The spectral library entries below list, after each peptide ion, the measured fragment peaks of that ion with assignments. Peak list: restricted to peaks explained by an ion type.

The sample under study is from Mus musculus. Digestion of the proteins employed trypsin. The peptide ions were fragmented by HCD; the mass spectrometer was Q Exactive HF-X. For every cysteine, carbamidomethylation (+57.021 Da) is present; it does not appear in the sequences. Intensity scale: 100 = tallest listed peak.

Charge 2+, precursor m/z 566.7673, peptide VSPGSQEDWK
102.055[6] immonium E
129.102[35] y_1-H2O
130.087[10] y_1-NH3
147.113[22] y_1
159.092[8] immonium W
159.113[19] a_2
169.098[5] b_2-H2O
187.108[17] b_2
333.190[32] y_2
464.716[5] y_8-H2O^2
465.217[6] y_8-H2O^2+i
473.718[100] y_8^2
517.233[9] y_9^2
614.240[29] internal PGSQED
792.353[8] y_6
849.373[19] y_7
946.426[28] y_8
Estimated confidence: 0.99

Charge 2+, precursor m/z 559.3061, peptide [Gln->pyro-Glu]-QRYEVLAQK
101.072[31] immonium Q
129.103[89] y_1-H2O
130.087[39] y_1-NH3
136.076[14] immonium Y
147.113[73] y_1
257.161[21] y_2-H2O
258.145[45] y_2-NH3
268.139[16] b_2
275.171[20] y_2
346.209[24] y_3
459.294[10] y_4
543.221[8] b_4-NH3
550.792[45] prec-NH3^2
659.316[58] b_5
744.406[19] a_6
772.399[79] b_6
815.441[25] a_7
843.437[100] b_7
943.498[17] a_8
971.496[53] b_8
Estimated confidence: 0.98

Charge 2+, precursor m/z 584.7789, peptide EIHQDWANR
101.072[9] immonium Q
102.056[13] a_1
110.072[48] immonium H
175.119[10] y_1
215.140[23] a_2
251.151[4] internal IH
266.124[8] internal HQ
272.136[3] y_2-NH3
289.162[4] y_2
360.199[7] y_3
362.183[20] b_3-H2O
379.211[3] internal IHQ
380.193[21] b_3
381.152[4] internal HQD
455.204[3] y_7-NH3^2
463.716[100] y_7^2
490.243[6] b_4-H2O
520.257[9] y_8^2
546.279[28] y_4
575.774[50] prec-H2O^2
605.267[5] b_5-H2O
661.307[30] y_5
772.344[9] y_6-NH3
789.365[54] y_6
926.423[18] y_7
Estimated confidence: 0.99